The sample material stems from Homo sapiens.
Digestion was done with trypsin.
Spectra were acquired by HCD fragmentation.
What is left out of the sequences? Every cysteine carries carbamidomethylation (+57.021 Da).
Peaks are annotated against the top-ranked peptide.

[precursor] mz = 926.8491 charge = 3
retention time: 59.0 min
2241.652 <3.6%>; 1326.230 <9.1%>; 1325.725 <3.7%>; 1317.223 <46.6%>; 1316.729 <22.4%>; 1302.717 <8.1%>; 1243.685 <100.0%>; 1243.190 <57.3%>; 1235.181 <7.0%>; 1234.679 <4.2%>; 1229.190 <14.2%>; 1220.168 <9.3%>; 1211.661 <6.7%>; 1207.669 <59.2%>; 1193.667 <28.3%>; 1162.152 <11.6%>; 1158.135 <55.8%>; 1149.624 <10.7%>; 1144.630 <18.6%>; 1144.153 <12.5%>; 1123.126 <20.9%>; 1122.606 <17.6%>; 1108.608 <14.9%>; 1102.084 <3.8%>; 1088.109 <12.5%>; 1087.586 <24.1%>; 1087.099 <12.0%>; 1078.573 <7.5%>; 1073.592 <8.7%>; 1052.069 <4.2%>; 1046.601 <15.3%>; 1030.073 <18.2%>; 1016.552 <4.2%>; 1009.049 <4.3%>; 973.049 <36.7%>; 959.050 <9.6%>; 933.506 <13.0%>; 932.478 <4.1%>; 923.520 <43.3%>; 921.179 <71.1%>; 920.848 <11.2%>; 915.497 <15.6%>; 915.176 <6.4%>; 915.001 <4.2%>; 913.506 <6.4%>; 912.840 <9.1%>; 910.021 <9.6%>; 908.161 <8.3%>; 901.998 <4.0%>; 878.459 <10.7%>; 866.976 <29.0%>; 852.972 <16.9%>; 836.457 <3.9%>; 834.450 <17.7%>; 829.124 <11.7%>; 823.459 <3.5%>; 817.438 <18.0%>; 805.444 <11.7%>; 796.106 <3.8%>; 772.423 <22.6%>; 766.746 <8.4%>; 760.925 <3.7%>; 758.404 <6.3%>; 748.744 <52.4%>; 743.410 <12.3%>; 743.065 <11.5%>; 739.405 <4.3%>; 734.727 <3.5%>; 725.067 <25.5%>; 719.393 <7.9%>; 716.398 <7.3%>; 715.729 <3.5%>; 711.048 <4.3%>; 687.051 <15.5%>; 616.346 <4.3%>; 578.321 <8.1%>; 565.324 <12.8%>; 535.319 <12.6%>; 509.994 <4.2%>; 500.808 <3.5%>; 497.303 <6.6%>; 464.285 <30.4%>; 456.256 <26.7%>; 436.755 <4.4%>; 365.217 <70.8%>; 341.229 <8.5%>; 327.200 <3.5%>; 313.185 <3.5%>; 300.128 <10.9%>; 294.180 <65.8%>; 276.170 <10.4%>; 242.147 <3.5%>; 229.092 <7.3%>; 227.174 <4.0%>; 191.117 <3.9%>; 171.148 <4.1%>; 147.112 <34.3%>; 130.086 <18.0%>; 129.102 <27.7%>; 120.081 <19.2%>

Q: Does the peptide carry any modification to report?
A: None to report.

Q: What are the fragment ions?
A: {"y1 +K": 147.112, "y2 +F": 294.180, "y3 +A": 365.217, "y4 +V": 464.285, "y5 +A": 535.319, "y8 +NNA": 834.450, "y9 +V": 933.506, "y10 +L": 1046.601, "y21++": 1162.152, "b3 +ALR": 341.229, "b4 +D": 456.256, "b6 +FL": 716.398, "b7++ +R": 436.755, "b8++ +K": 500.808, "b9++ +E": 565.324, "b14++": 817.438, "b15++ +V": 866.976, "b16++ +L": 923.520, "b17++ +V": 973.049, "b18++ +N": 1030.073, "b19++ +N": 1087.099, "b20++ +A": 1122.606, "b21++ +A": 1158.135, "b22++ +V": 1207.669, "b23++ +A": 1243.190, "b24++ +F": 1316.729, "y1-H2O": 129.102, "y1-NH3": 130.086, "y2-H2O": 276.170, "b16-NH3++": 915.001, "b19-NH3++": 1078.573, "b21-NH3++": 1149.624, "b23-NH3++": 1234.679, "precursor-H2O+++": 920.848, "precursor-NH3+++": 921.179, "internal NN": 229.092, "internal AAV": 242.147, "internal NNA": 300.128, "internal AAVA": 313.185, "internal LNV": 327.200, "Imm-F": 120.081, "b23-NH3++ iso1": 1235.181, "b23++ iso1": 1243.685, "b24++ iso1": 1317.223}

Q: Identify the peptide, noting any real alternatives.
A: ALRDFLRKEYGGLNVLVNNAAVAFK
Confidence: 99%

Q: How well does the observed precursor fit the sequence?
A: Theory gives m/z 926.8520; the error is then -3.1 ppm.